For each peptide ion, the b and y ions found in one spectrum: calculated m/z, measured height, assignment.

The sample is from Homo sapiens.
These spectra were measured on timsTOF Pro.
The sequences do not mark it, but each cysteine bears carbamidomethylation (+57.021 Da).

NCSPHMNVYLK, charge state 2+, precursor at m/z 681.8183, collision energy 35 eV
1001.524 [100] <y8>
423.260 [99] <y3>
841.308 [83] <b7>
459.166 [77] <b4>
940.376 [71] <b8>
596.225 [59] <b5>
1103.440 [55] <b9>
1088.556 [34] <y9>
636.372 [18] <y5>

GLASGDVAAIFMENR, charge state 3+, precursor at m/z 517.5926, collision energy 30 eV
1222.589 [100] <y11>
386.203 [83] <b5>
696.313 [81] <y5>
809.397 [70] <y6>
418.204 [59] <y3>
951.472 [50] <y8>
671.336 [47] <b8>
880.435 [8] <y7>

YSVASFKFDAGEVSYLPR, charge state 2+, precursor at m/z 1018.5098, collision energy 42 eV
548.319 [100] <y4>
272.172 [93] <y2>
991.521 [85] <y9>
385.256 [78] <y3>
1173.557 [73] <b11>
783.404 [68] <b7>
863.462 [57] <y7>
930.472 [28] <b8>

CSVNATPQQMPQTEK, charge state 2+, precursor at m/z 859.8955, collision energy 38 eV
602.314 [100] <y5>
461.181 [82] <b4>
733.355 [79] <y6>
1258.610 [76] <y11>
1086.525 [73] <y9>
633.266 [72] <b6>
532.218 [71] <b5>
986.436 [63] <b9>
347.138 [56] <b3>
1372.653 [54] <y12>
1187.573 [53] <y10>
861.413 [19] <y7>

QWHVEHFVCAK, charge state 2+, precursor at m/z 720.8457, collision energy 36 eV
551.273 [100] <b4>
452.204 [88] <b3>
624.317 [63] <y5>
1126.546 [59] <y9>
817.374 [56] <b6>
890.419 [51] <y7>
378.181 [48] <y3>
761.376 [48] <y6>
964.442 [44] <b7>
989.487 [20] <y8>

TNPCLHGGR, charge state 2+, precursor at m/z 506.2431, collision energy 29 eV
426.221 [100] <y4>
539.305 [94] <y5>
796.388 [83] <y7>
699.336 [55] <y6>
313.151 [48] <b3>

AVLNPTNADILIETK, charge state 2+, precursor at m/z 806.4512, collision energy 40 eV
902.519 [100] <y8>
398.240 [90] <b4>
896.447 [88] <b9>
603.371 [72] <y5>
1016.562 [71] <y9>
377.203 [68] <y3>
831.482 [67] <y7>
1214.663 [64] <y11>
1441.790 [45] <y13>
1122.615 [43] <b11>
716.455 [38] <y6>
1117.610 [18] <y10>

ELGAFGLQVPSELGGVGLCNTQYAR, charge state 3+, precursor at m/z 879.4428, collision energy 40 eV
861.417 [100] <y16++>
752.369 [83] <y6>
1082.505 [60] <y9>
409.219 [57] <y3>
915.493 [57] <b9>
619.801 [46] <y11++>
816.425 [46] <b8>
513.245 [45] <y8++>
537.278 [44] <y4>
912.399 [44] <y7>
591.290 [43] <y10++>
575.282 [40] <b6>
518.261 [38] <b5>
648.312 [38] <y12++>
638.326 [30] <y5>
688.366 [30] <b7>
1228.621 [26] <b12>
1455.748 [25] <b15>
1295.616 [21] <y12>
371.193 [21] <b4>
1025.483 [20] <y8>

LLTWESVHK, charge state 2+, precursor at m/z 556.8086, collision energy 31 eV
599.315 [100] <y5>
785.394 [99] <y6>
227.175 [97] <b2>
886.442 [58] <y7>
999.526 [52] <y8>
470.272 [51] <y4>
966.504 [47] <b8>